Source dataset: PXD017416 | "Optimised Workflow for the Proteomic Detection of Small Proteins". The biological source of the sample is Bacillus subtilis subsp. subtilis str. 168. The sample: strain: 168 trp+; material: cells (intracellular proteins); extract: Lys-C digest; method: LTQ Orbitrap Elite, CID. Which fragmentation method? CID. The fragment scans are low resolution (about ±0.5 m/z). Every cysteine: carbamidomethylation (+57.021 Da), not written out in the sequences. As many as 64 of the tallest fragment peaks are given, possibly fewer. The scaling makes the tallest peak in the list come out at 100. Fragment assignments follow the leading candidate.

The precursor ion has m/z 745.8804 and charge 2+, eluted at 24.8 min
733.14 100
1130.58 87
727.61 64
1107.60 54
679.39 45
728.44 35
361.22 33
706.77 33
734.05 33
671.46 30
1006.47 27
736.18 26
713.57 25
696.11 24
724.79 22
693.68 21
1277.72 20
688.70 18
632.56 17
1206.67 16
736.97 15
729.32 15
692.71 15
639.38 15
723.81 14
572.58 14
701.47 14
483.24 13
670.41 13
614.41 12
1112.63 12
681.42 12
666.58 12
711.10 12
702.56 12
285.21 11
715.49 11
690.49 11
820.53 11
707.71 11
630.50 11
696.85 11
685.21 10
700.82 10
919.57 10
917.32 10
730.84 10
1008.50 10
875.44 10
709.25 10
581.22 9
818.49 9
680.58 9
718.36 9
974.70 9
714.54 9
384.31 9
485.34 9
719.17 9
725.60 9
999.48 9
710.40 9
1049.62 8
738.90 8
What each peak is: b12 = 1130.58; y11 = 1107.60; b14^2 = 679.39; y3 = 361.22; y7 = 671.46; y10 = 1006.47; y13 = 1277.72; y12 = 1206.67; y13^2 = 639.38; y6 = 614.41; b12-H2O = 1112.63; b3 = 285.21; b8 = 820.53; y9 = 919.57; y8 = 818.49; b4 = 384.31; b5 = 485.34
Plausible peptides:
* NVAVTSTM[Oxidation]GPGVKVD 99%
Chemical formula: C62H107N17O23S | Precursor mass error: +1.1 ppm | Bonds covered: 10 of 14 | Taxon: Bacillus subtilis | Cleavage: one end was not made by the enzyme